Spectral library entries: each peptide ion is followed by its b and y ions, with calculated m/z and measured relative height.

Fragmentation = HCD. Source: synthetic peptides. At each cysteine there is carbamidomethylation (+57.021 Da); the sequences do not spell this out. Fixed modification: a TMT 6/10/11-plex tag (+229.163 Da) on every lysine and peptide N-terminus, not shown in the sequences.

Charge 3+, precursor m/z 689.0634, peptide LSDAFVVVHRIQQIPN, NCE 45
133.061 150 y1
230.114 999 y2
343.198 20 y3
343.254 210 b1
430.286 80 b2
545.313 839 b3
599.345 20 b9²⁺
616.350 769 b4
677.396 110 b10²⁺
733.938 40 b11²⁺
763.419 729 b5
797.967 80 b12²⁺
861.996 40 b13²⁺
862.487 380 b6
868.500 10 y7
961.556 160 b7
1005.559 20 y8
1060.624 60 b8
1104.627 10 y9
1197.683 10 b9

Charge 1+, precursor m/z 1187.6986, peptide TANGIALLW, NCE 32
318.181 10 y2
331.218 90 b1
402.255 100 b2
516.298 160 b3
573.319 360 b4
686.403 589 b5
757.441 989 b6
870.525 999 b7
983.609 529 b8

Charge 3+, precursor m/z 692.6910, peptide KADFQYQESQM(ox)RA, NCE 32
246.156 20 y2
294.218 40 b1²⁺
329.736 40 b2²⁺
387.250 999 b3²⁺
393.191 10 y3
460.784 110 b4²⁺
521.250 10 y4
524.813 360 b5²⁺
587.428 20 b1
606.345 160 b6²⁺
608.282 70 y5
670.374 230 b7²⁺
734.895 200 b8²⁺
737.325 60 y6
773.492 40 b3
778.411 60 b9²⁺
842.441 40 b10²⁺
865.383 30 y7
1028.447 50 y8
1048.619 40 b5
1156.505 10 y9
1211.682 10 b6
1303.574 40 y10

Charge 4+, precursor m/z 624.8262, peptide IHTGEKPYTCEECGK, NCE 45
217.152 20 y2²⁺
240.660 130 b2²⁺
291.184 90 b3²⁺
297.168 50 y3²⁺
319.695 110 b4²⁺
343.254 470 b1
375.566 180 b6³⁺
376.276 400 y1
384.216 140 b5²⁺
407.917 50 b7³⁺
433.297 999 y2
462.271 30 b8³⁺
480.313 290 b2
562.845 519 b6²⁺
581.361 70 b3
593.328 629 y3
611.371 30 b7²⁺
638.382 70 b4
692.903 70 b8²⁺
722.370 220 y4
743.427 40 b9²⁺
767.425 180 b5
823.442 30 b10²⁺
851.413 70 y5
1011.444 20 y6

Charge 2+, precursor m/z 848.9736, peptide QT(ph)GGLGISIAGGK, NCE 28
358.229 310 b1
376.276 509 y1
433.297 150 y2
490.319 340 y3
539.243 390 b2
561.356 330 y4
653.286 130 b4
674.440 130 y5
761.472 500 y6
766.370 190 b5
823.391 70 b6
931.577 400 y8
936.475 160 b7
1044.661 110 y9
1101.683 80 y10
1158.704 999 y11
1207.629 60 b10
1339.718 70 y12

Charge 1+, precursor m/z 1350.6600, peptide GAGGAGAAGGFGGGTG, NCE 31
287.192 150 b1
348.151 30 y5
358.229 260 b2
415.250 190 b3
472.272 270 b4
495.220 50 y6
543.309 460 b5
552.241 40 y7
600.330 539 b6
609.263 70 y8
671.367 999 b7
680.300 60 y9
742.405 879 b8
751.337 20 y10
799.426 440 b9
808.358 50 y11
856.447 519 b10
879.396 20 y12
936.417 30 y13
993.438 40 y14
1003.516 440 b11
1060.537 260 b12
1064.476 20 y15
1117.559 200 b13
1174.580 170 b14
1275.628 140 b15

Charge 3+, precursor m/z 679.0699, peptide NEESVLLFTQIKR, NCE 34
175.119 430 y1
266.692 20 y2²⁺
323.234 30 y3²⁺
344.213 230 b1
387.263 50 y4²⁺
437.787 100 y5²⁺
473.256 260 b2
511.321 120 y6²⁺
532.377 70 y2
567.863 110 y7²⁺
602.298 350 b3
624.406 130 y8²⁺
645.461 60 y3
673.940 50 y9²⁺
689.330 689 b4
717.456 200 y10²⁺
773.519 100 y4
781.977 190 y11²⁺
788.399 999 b5
846.498 170 y12²⁺
874.567 290 y5
901.483 929 b6
931.045 350 b12²⁺
1014.567 380 b7
1021.636 440 y6
1134.720 350 y7
1161.635 70 b8
1247.804 270 y8
1262.683 40 b9
1346.872 70 y9
1390.742 30 b10
1433.904 110 y10
1503.826 20 b11
1562.947 40 y11
1691.989 20 y12

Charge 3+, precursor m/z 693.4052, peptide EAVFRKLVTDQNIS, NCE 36
106.050 38 y1
219.134 154 y2
359.213 115 b1
416.748 38 b5²⁺
430.250 77 b2
529.318 115 b3
595.377 38 b6²⁺
651.919 77 b7²⁺
676.387 38 b4
701.453 77 b8²⁺
809.490 615 b10²⁺
860.501 77 y13²⁺
873.519 307 b11²⁺
930.541 999 b12²⁺

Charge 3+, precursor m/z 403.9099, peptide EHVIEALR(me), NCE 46
189.135 350 y1
248.639 50 b2²⁺
302.219 30 y2
359.213 999 b1
373.256 90 y3
496.272 320 b2
502.298 90 y4
595.340 10 b3
615.382 30 y5

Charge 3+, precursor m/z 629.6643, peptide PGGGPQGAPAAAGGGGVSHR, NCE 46
175.119 230 y1
249.643 20 y4²⁺
312.178 50 y2
363.686 10 y8²⁺
384.244 50 b2
399.210 70 y3
441.266 130 b3
498.287 999 b4
555.300 30 y5
669.343 80 y7
723.399 180 b6
726.364 270 y8
780.420 420 b7
797.401 200 y9
851.457 270 b8
868.438 160 y10
939.476 110 y11
1036.528 180 y12

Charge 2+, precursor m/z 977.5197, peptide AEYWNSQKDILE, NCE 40
148.060 10 y1
261.145 20 y2
301.207 460 b1
430.250 999 b2
593.313 519 b3
733.396 90 b8²⁺
779.393 210 b4
790.909 939 b9²⁺
846.513 120 y5
847.451 70 b10²⁺
893.435 180 b5
903.993 40 b11²⁺
974.572 30 y6
980.468 80 b6
1061.604 70 y7
1108.526 70 b7
1175.647 60 y8
1361.726 10 y9
1524.790 10 y10

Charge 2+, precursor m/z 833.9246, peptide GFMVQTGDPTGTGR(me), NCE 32
189.135 40 y1
246.156 10 y2
287.192 50 b1
404.225 20 y4
434.260 80 b2
565.301 140 b3
602.326 999 y6
664.369 120 b4
774.374 30 y8
792.428 90 b5
875.422 40 y9
893.475 40 b6
950.497 20 b7
1003.480 50 y10
1065.524 509 b8
1102.549 30 y11
1233.589 30 y12
1263.624 10 b10
1478.715 10 b13

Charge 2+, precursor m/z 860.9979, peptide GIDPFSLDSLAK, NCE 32
287.192 40 b1
376.276 120 y1
400.276 90 b2
447.313 100 y2
515.303 999 b3
560.397 30 y3
647.429 230 y4
759.424 30 b5
762.456 60 y5
846.456 30 b6
875.540 30 y6
959.540 20 b7
962.572 50 y7
1074.567 140 b8
1109.640 20 y8
1161.599 30 b9
1206.693 589 y9
1274.683 30 b10
1321.720 50 y10
1345.720 40 b11